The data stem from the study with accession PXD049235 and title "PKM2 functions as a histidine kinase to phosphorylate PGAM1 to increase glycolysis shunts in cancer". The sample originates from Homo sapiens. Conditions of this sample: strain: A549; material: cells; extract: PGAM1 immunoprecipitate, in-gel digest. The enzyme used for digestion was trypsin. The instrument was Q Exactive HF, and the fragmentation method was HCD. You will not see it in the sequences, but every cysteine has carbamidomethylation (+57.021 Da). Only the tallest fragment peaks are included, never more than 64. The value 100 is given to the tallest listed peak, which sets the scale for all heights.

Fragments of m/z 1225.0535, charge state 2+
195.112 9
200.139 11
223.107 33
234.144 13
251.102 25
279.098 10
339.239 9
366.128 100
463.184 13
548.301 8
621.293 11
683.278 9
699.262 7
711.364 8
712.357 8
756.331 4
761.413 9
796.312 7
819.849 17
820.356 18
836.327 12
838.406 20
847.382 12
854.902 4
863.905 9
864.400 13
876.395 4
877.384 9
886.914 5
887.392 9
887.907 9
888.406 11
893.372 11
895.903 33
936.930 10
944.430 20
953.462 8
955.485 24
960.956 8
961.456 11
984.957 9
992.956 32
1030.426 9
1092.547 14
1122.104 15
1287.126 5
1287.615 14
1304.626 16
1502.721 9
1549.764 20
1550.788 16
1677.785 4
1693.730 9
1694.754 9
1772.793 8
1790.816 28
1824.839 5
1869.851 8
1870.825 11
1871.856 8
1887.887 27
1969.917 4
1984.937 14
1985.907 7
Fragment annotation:
mz,ion
234.144,y2
548.301,y5
711.364,y6
955.485,y8
1092.547,y9
1304.626,y11
1693.730,y14
847.382,y14^2
1790.816,y15
895.903,y15^2
944.430,y16^2
992.956,y17^2
251.102,b2
366.128,b3
1772.793,y15-H2O
863.905,y15-CH4SO^2
887.392,y15-NH3^2
1869.851,y16-H2O
1870.825,y16-NH3
960.956,y17-CH4SO^2
223.107,a2
195.112,int(PP)
279.098,int(YD)
699.262,int(PP[Oxidation]M[Oxidation]EPD)
864.400,y15-CH4SO^2 iso1
961.456,y17-CH4SO^2 iso1
Putative IDs:
1. SYDVPPPP[Oxidation]M[Oxidation]EPDHPFYSNISK (prob. 70%)